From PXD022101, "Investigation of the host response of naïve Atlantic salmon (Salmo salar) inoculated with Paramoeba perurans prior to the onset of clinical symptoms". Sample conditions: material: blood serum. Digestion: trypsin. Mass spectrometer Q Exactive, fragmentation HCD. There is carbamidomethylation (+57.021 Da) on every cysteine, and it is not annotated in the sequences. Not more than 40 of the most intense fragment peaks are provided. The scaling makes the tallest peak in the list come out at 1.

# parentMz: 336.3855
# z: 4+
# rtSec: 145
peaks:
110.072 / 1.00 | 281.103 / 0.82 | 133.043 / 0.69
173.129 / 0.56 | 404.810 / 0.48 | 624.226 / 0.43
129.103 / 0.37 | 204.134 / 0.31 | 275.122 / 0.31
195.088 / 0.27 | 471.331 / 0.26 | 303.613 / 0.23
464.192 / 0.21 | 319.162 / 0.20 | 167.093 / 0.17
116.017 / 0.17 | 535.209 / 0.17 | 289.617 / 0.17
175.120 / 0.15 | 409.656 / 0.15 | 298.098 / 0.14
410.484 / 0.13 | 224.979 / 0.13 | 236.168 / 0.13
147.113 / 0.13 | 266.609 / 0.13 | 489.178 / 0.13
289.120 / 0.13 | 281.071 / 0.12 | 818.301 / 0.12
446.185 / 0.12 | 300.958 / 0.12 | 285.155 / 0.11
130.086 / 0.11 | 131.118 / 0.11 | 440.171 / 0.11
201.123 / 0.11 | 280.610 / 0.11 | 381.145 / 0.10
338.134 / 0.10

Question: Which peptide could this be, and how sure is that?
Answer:
1. LCGGHGHCECR (confidence 0.99)

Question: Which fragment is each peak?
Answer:
- 175.120: y1 +R
- 464.192: y3 +EC
- 624.226: y4 +C
- 381.145: y5++ +H
- 818.301: y6 +G
- 409.656: y6++
- 338.134: y8+++ +GH
- 535.209: y9++ +G
- 410.484: y10+++ +C
- 440.171: b8++
- 446.185: y3-H2O
- 303.613: y4-H2O++
- 110.072: immonium H
- 133.043: immonium C(cam)

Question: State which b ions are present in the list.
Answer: b8.